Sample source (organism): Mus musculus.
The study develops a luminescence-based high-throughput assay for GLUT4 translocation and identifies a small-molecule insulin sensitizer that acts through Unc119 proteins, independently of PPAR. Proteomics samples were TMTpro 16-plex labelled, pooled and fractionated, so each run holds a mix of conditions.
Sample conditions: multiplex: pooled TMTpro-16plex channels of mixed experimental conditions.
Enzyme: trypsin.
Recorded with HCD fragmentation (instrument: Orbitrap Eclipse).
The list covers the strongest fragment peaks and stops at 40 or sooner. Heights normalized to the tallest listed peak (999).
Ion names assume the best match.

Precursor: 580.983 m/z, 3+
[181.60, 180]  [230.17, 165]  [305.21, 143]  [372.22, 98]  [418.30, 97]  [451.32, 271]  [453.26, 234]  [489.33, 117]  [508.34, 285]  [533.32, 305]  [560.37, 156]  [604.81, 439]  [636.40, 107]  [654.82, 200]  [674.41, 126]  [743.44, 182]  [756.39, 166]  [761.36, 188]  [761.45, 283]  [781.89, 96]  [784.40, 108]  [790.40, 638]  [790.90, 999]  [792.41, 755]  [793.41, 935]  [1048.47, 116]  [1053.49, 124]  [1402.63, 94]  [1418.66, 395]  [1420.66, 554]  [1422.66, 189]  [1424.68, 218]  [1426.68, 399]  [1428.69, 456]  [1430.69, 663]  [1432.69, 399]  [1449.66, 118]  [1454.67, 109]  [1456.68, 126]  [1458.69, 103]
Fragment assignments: nothing assigned
Candidate: no peptide assigned
Observed mass: 1739.927 Da